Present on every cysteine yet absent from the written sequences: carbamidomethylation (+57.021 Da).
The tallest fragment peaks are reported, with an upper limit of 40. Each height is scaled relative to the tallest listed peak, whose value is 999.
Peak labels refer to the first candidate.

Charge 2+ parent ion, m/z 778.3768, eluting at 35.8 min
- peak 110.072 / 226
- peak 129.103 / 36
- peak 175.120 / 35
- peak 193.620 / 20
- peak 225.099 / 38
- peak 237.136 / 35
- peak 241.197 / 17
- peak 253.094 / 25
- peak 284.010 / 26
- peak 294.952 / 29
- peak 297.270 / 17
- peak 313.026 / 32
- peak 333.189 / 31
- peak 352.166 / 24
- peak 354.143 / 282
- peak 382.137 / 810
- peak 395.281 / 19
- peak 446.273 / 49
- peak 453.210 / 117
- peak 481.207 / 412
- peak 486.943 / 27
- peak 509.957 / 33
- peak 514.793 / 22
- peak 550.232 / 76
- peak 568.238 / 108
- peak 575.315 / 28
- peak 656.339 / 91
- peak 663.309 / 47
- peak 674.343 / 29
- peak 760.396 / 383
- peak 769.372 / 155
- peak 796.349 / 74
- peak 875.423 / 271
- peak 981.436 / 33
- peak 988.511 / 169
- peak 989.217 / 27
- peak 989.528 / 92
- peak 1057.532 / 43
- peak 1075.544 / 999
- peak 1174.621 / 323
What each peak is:
y1 +R 175.120
y3 +GT 333.189
y4 +L 446.273
y5 +E 575.315
y7 +GQ 760.396
y8 +D 875.423
y9 +L 988.511
y10 +S 1075.544
y11 +V 1174.621
y12^2+ +H 656.339
b3 +[Acetyl]-SDH 382.137
b4 +V 481.207
b5 +S 568.238
b7 +LD 796.349
b9 +GQ 981.436
y10-H2O 1057.532
b5-H2O 550.232
b6-H2O 663.309
a3 354.143
a4 453.210
parent-H2O^2+ 769.372
int. DH-CO 225.099
int. HV 237.136
int. DH 253.094
int. DHV 352.166
H immonium 110.072
Rank 1: [Acetyl]-SDHVSLDGQELGTR, near certain
Monoisotopic mass: 1554.7274 Da; From protein: SH3 domain-binding protein 5-like (SH3BP5L, Q7L8J4); Species: Homo sapiens; Measured neutral mass: 1554.739 Da

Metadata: The sample derives from Homo sapiens. Fragmentation type: HCD.